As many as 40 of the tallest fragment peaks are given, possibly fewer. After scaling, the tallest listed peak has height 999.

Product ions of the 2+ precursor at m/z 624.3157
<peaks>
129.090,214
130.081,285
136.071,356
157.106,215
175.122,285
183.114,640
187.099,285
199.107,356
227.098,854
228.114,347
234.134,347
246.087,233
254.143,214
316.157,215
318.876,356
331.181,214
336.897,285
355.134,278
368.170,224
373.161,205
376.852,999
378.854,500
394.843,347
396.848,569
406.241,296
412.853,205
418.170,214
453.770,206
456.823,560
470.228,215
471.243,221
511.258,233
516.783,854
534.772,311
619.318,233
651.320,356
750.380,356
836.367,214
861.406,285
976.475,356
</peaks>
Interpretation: VTAPEVSGWSSK - 90%
PTMs: none | Formula: C55H86N14O19 | Explained intensity: 14% | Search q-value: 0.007 | Taxon: Corynebacterium glutamicum | Residues the ladder does not order: V1-A3, P4-E5, S7-K12
Ions assigned:
  183.114 b2-18
  651.320 y6
  750.380 y7
  861.406 y8-18
  976.475 y9

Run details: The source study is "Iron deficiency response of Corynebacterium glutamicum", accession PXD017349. Sample source (organism): Corynebacterium glutamicum ATCC 13032. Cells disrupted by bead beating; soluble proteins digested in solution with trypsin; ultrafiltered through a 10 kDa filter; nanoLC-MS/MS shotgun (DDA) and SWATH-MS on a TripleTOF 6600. Sample conditions: strain: ATCC 13032; genotype: wild type; material: cells; medium: glucose minimal medium; time: late exponential phase; treatment: regular iron; dose: 36 µM iron. For digestion, trypsin was used. Instrument of acquisition: TripleTOF 6600.